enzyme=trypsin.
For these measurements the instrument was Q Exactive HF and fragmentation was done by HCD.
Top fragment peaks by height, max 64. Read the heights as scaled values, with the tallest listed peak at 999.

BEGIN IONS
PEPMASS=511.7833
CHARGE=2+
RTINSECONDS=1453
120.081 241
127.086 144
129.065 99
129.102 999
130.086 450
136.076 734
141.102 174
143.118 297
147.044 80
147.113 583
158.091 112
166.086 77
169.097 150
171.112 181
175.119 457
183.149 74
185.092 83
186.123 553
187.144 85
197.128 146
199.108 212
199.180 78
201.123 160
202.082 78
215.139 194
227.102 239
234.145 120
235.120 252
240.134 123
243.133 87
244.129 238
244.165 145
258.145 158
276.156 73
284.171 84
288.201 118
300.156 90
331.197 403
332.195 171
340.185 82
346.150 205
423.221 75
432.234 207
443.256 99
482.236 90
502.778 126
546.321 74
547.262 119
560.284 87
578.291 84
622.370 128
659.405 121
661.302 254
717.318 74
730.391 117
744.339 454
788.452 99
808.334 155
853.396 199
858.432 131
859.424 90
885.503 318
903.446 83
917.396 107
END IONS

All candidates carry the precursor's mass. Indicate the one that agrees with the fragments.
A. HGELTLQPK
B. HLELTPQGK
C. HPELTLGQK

Option: C; peptide: HPELTLGQK.

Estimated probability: 99%
Identified fragments:
mz,ion
129.102,y1-H2O
130.086,y1-NH3
147.113,y1
235.120,b2
258.145,y2-NH3
332.195,y3
340.185,PEL internal
346.150,b3-H2O
443.256,y8^2
502.778,precursor-H2O^2
546.321,y5
560.284,b5-H2O
578.291,b5
659.405,y6
730.391,b7-H2O
788.452,y7
858.432,b8-H2O
859.424,b8-NH3
885.503,y8